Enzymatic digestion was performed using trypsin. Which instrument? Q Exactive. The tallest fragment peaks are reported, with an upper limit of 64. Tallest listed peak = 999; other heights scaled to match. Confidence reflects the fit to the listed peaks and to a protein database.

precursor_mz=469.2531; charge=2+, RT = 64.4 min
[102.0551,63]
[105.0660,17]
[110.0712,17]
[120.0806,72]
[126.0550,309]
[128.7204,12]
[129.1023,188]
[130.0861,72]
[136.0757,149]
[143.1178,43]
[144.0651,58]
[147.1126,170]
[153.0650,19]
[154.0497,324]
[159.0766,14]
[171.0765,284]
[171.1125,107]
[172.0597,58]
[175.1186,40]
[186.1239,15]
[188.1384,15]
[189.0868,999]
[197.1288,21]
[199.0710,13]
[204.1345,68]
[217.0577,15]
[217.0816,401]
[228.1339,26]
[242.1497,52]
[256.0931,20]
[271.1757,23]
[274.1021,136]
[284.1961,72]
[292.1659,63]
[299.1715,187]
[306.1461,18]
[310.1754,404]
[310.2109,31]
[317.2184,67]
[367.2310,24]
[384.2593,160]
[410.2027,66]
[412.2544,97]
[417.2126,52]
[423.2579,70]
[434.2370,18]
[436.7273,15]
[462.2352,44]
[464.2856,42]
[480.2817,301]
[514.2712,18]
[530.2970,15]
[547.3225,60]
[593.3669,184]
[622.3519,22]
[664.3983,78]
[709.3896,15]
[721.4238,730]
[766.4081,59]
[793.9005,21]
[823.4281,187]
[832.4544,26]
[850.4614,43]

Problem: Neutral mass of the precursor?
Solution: Result 936.492 Da; calc: (m/z − 1.00728) × 2.

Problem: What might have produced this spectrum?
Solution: SEGALGLYK (confidence 99%)

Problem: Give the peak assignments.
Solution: y1+ +K at 147.1126 | y2+ +Y at 310.1754 | y3+ +L at 423.2579 | y4+ +G at 480.2817 | y5+ +L at 593.3669 | y6+ +A at 664.3983 | y7+ +G at 721.4238 | y8+ +E at 850.4614 | b2+ +SE at 217.0816 | b3+ +G at 274.1021 | y1-H2O+ at 129.1023 | y1-NH3+ at 130.0861 | y2-H2O+ at 292.1659 | y8-H2O+ at 832.4544 | b2-H2O+ at 199.0710 | b3-H2O+ at 256.0931 | a2+ at 189.0868 | LG-CO internal at 143.1178 | LG internal at 171.1125 | GAL internal at 242.1497 | LGL internal at 284.1961 | GALG internal at 299.1715 | imm(E) at 102.0551 | imm(Y) at 136.0757